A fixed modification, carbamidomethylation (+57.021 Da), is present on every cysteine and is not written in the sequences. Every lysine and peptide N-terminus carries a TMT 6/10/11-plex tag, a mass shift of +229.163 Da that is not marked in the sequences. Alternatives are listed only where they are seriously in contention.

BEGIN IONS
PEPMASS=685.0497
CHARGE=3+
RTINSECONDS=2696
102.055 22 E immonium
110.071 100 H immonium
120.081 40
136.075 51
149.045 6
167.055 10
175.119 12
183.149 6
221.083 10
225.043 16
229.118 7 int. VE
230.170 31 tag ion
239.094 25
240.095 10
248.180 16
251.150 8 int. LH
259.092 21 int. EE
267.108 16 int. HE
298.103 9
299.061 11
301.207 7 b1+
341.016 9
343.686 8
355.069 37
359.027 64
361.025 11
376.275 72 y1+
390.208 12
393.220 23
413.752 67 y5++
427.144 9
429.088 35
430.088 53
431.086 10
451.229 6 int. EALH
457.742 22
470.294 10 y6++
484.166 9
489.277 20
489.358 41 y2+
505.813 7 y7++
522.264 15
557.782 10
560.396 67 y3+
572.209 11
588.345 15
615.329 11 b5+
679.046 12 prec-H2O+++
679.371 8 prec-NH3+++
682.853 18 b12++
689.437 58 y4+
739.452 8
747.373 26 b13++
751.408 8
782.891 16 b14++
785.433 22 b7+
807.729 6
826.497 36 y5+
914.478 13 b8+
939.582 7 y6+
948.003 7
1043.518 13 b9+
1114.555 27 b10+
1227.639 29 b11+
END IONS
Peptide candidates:
1. AGAGEAVEEALHEAIK (prob. 0.99)
Formula: C84[13C]8H151N21[15N]2O29
Monoisotopic mass: 2052.1257 Da
Matched intensity: 56%
Cleavages seen: 11 of 15
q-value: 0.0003
Peptide ends: one end was not made by the enzyme
Residues the ladder does not order: G2-E5, A6-V7

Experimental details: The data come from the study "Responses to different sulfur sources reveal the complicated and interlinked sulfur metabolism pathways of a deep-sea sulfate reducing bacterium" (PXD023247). Biological source: Oceanidesulfovibrio marinus. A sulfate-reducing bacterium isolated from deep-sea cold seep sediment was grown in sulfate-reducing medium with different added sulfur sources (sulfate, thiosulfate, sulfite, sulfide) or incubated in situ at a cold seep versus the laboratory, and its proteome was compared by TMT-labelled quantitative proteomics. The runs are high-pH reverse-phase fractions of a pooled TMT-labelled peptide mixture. Conditions of this sample: run type: fraction series; strain: CS1; material: cells. Digestion was done with trypsin. The instrument was Q Exactive Plus, and the fragmentation method was HCD.